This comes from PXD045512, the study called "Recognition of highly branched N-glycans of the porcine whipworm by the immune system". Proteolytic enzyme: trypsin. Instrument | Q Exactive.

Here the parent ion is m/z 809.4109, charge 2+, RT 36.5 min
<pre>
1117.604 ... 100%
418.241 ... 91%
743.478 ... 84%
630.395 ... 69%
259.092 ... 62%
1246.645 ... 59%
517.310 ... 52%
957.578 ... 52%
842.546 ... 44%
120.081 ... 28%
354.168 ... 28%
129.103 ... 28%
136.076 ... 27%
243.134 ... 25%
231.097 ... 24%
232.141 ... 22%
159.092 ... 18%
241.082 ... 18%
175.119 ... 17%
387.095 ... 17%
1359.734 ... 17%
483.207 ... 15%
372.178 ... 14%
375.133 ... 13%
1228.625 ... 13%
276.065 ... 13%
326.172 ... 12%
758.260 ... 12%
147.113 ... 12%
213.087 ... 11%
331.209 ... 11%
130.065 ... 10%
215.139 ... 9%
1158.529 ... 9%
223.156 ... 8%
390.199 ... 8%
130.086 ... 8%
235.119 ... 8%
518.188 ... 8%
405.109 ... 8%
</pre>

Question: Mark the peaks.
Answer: 175.119 [y1 +R]; 232.141 [y2 +G]; 331.209 [y3 +V]; 418.241 [y4 +S]; 517.310 [y5 +V]; 630.395 [y6 +L]; 743.478 [y7 +L]; 842.546 [y8 +V]; 957.578 [y9 +D]; 1117.604 [y10 +C[Carbamidomethyl]]; 1246.645 [y11 +E]; 1359.734 [y12 +L]; 259.092 [b2 +EE]; 372.178 [b3 +L]; 241.082 [b2-H2O]; 354.168 [b3-H2O]; 483.207 [b4-H2O]; 758.260 [b6-H2O]; 231.097 [a2]; 215.139 [int. EL-CO]; 243.134 [int. EL]; 276.065 [int. C[Carbamidomethyl]D]; 375.133 [int. C[Carbamidomethyl]DV]; 387.095 [int. EC[Carbamidomethyl]D-H2O]; 405.109 [int. EC[Carbamidomethyl]D]; 518.188 [int. LEC[Carbamidomethyl]D]

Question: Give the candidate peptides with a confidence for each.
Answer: EELEC[Carbamidomethyl]DVLLVSVGR
Confidence in the match: firm, 99%
Next best: none

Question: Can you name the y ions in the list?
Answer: y1, y2, y3, y4, y5, y6, y7, y8, y9, y10, y11 and y12.

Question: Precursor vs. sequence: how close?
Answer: The error is -0.4 ppm, given a calculated m/z of 809.4113.

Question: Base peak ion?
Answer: That peak, m/z 1117.604, is y10: the last 10 residues (CDVLLVSVGR), charge 1+.

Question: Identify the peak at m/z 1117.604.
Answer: At m/z 1117.604: y10, corresponding to the last 10 residues (CDVLLVSVGR), charge 1+.